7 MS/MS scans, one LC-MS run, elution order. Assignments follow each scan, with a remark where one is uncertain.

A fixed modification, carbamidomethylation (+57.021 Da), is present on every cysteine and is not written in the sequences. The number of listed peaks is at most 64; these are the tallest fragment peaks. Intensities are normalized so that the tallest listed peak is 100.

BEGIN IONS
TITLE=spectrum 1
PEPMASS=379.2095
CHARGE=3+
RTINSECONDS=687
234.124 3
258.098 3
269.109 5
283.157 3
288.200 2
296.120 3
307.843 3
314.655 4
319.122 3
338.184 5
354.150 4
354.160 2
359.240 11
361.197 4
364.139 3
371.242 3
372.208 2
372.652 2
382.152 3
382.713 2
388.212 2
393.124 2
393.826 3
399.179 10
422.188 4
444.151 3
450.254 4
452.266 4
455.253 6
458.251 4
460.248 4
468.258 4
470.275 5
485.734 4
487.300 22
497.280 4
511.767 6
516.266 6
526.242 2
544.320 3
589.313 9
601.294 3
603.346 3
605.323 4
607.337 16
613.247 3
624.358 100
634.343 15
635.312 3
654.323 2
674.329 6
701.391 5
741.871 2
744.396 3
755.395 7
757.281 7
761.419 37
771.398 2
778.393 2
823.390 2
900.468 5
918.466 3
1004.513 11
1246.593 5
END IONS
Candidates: {"INFHHQLAR": "90%"}
Molecular formula: C51H78N18O12
Observed mass: 1134.607 Da
Order taken from the database: N2-F3, L7-R9
Labelled peaks: 359.24: y3; 487.30: y4; 624.36: y5; 761.42: y6; 511.77: y8^2+; 470.28: y4-NH3; 607.34: y5-NH3; 744.40: y6-NH3; 399.18: internal NFH; 516.27: internal HHQL

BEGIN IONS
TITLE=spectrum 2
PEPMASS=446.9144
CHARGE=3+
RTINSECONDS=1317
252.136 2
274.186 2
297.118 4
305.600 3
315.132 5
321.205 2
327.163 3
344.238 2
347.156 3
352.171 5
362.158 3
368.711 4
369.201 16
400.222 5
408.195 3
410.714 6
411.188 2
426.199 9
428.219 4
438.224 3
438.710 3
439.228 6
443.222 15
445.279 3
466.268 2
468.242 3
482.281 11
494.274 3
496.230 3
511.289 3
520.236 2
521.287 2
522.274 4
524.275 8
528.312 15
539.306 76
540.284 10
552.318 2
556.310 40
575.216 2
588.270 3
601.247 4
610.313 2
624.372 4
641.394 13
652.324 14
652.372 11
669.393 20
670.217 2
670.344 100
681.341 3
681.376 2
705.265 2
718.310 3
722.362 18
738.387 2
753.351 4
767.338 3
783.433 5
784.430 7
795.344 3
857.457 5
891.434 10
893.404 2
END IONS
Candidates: {"KEGQLIMGIGHR": "95%"}
Molecular formula: C57H99N19O16S
Observed mass: 1337.721 Da
Order taken from the database: K1-Q4, G10-R12
Labelled peaks: 369.20: y3; 482.28: y4; 539.31: y5; 670.34: y6; 783.43: y7; 443.22: b4; 556.31: b5; 669.39: b6; 857.46: b8; 352.17: y3-NH3; 522.27: y5-NH3; 327.16: y6-NH3^2+; 426.20: b4-NH3; 652.37: b6-NH3; 528.31: a5; 641.39: a6; 297.12: internal EGQ-H2O; 315.13: internal EGQ

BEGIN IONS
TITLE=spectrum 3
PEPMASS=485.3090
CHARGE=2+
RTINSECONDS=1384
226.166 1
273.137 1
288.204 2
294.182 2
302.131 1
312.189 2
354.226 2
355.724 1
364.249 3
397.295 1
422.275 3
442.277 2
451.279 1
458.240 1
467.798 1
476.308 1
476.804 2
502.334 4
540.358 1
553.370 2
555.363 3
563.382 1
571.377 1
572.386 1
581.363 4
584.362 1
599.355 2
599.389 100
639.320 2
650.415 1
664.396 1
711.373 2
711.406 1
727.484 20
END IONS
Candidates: {"EIKPTIIR": "75%"}
Observed mass: 968.603 Da
Labelled peaks: 288.20: y2; 502.33: y4; 599.39: y5; 727.48: y6; 364.25: y6^2+; 476.31: precursor-H2O^2+

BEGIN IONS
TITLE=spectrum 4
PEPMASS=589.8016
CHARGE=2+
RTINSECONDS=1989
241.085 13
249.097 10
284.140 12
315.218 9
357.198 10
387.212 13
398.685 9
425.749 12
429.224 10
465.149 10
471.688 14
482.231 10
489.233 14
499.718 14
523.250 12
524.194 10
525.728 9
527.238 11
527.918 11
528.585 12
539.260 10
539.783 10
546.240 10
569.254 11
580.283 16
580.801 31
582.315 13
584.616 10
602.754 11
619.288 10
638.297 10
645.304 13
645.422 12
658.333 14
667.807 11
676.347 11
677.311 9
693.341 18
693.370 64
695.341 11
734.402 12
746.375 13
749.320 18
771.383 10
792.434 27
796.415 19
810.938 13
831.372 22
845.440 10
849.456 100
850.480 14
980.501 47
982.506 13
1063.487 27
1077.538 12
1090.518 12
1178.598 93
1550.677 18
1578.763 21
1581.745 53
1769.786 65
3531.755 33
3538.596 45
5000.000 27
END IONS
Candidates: {"TPMGVYQGGIR": "95%"}
Molecular formula: C51H83N15O15S
Observed mass: 1177.589 Da
Order taken from the database: Y6-R11
Labelled peaks: 693.37: y6; 792.43: y7; 849.46: y8; 980.50: y9; 1077.54: y10; 676.35: y6-NH3; 482.23: y9-NH3^2+; 580.80: precursor-H2O^2+; 1178.60: precursor

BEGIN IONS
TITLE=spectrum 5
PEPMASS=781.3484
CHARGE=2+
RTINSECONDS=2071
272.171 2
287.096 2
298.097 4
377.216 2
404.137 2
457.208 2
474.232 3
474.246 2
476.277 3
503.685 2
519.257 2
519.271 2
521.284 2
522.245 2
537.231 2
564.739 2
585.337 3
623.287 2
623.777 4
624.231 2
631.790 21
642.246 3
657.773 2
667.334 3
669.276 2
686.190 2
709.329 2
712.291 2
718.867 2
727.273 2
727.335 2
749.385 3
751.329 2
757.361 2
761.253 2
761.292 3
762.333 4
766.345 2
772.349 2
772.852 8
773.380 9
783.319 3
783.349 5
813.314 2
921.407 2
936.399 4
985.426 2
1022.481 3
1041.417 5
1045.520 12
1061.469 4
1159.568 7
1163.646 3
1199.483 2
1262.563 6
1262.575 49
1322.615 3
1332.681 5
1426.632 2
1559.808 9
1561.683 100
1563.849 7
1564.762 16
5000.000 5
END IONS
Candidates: {"HCGWTGNVETSWK": "70%"}
Observed mass: 1560.682 Da
Labelled peaks: 749.39: y6; 298.10: b2; 642.25: b5; 813.31: b7; 1041.42: b9; 624.23: b5-H2O; 772.35: precursor-H2O^2+; 1561.68: precursor

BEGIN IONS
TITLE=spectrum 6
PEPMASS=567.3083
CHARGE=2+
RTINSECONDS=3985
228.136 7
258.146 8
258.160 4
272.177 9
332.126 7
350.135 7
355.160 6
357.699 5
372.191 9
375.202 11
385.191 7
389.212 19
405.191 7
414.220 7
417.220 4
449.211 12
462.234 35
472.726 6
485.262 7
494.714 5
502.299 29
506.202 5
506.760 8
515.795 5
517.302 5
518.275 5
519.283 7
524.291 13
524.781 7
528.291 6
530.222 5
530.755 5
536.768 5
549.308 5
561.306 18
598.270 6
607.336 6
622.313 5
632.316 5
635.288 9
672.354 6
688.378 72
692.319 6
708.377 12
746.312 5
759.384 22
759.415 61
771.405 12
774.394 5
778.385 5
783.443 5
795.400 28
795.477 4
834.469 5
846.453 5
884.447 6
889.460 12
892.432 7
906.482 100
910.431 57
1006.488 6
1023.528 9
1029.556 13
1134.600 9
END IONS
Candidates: {"NIFAWINQK": "90%"}
Molecular formula: C54H80N14O13
Observed mass: 1132.602 Da
Order taken from the database: N1-I2, N7-K9
Labelled peaks: 389.21: y3; 502.30: y4; 688.38: y5; 759.42: y6; 906.48: y7; 228.14: b2; 375.20: b3; 632.32: b5; 258.15: y2-NH3; 372.19: y3-NH3; 889.46: y7-NH3; 405.19: internal FAW; 518.28: internal IFAW

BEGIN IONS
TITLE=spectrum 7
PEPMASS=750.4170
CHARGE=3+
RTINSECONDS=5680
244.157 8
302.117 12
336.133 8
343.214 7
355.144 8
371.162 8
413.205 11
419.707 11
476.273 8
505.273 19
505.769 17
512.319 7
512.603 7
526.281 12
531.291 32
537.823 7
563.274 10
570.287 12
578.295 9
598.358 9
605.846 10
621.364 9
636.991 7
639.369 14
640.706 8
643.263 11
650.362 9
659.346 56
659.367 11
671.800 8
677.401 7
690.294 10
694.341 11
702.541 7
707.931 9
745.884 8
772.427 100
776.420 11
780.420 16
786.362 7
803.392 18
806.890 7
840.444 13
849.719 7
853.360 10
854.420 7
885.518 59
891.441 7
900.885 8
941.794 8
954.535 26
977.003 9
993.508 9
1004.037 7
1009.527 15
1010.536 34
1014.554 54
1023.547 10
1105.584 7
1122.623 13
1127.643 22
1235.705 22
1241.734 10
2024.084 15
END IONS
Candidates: {"APSRNVTNGLLGALIVGNLDVR": "60%"}
Observed mass: 2248.229 Da
Labelled peaks: 772.43: y7; 885.52: y8; 526.28: b5; 840.44: b8; 1010.54: b10; 505.77: b10^2+; 993.51: b10-NH3

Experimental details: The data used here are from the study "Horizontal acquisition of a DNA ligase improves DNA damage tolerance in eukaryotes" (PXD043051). Sample origin: Adineta vaga. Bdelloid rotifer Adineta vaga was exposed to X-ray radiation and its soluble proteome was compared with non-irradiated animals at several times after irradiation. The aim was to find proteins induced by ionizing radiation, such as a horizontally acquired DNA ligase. Enzyme used for proteolysis: trypsin. Acquisition was done on timsTOF Pro.